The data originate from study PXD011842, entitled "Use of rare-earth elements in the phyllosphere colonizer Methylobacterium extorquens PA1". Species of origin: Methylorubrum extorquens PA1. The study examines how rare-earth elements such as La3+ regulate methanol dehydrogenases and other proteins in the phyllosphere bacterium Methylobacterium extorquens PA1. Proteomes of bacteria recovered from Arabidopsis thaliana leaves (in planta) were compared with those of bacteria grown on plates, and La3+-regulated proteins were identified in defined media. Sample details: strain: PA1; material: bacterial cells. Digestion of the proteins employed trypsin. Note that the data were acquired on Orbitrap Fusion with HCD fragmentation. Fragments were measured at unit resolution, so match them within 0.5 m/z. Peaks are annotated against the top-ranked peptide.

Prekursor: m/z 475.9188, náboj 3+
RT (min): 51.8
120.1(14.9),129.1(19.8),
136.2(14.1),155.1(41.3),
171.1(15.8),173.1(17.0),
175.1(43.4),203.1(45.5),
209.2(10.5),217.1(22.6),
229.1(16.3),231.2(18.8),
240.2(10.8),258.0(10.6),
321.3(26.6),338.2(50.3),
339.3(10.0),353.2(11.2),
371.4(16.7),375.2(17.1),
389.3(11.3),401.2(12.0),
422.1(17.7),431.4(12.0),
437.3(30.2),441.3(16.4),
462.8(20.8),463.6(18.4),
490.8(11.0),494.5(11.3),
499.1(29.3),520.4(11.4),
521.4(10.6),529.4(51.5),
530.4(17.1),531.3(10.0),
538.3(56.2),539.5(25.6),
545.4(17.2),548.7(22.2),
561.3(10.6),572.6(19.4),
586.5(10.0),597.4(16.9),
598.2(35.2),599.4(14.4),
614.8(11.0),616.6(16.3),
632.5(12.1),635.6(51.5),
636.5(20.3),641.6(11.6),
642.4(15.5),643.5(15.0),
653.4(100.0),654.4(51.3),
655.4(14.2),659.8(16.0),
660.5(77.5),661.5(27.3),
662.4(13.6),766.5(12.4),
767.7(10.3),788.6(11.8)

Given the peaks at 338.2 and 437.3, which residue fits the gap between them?
The spacing of 99.1 matches valine (V), whose residue mass is 99.1.

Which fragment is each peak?
175.1 = y1+ +R, 338.2 = y2+ +Y, 437.3 = y3+ +V, 538.3 = y4+ +T, 653.4 = y5+ +D, 766.5 = y6+ +I, 371.4 = b3+ +KEI, 529.4 = b5+ +SA, 660.5 = b6+ +M, 520.4 = y4-H2O+, 441.3 = b4-NH3+, 642.4 = b6-H2O+, 136.2 = imm Y, 530.4 = b5+ isotope, 539.5 = y4+ isotope, 654.4 = y5+ isotope, 661.5 = b6+ isotope

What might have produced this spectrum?
KEISAMIDTVYR
Estimated confidence: 0.99